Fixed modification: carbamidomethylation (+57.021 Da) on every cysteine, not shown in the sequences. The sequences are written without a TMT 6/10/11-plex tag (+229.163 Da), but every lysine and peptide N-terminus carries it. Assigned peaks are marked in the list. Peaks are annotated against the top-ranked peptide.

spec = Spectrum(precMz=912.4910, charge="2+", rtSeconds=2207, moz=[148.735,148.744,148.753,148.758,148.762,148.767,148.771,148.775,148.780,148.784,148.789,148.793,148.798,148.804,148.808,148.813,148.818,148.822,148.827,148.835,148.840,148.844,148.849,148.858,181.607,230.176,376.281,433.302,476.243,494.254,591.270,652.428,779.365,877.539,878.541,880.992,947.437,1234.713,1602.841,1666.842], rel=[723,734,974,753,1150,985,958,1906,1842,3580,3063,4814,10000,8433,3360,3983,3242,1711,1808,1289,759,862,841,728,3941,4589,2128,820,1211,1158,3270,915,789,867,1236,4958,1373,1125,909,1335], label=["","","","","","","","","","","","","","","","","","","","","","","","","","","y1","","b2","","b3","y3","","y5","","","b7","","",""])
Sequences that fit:
- MDN(deam)GEGLPQYIK (prob. 60%)
Observed mass: 1822.967 Da

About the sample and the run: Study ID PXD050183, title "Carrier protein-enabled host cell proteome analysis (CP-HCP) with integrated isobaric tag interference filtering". Sample species: Escherichia coli. Protein cleavage by trypsin. MS instrument: Orbitrap Fusion | fragmentation: HCD.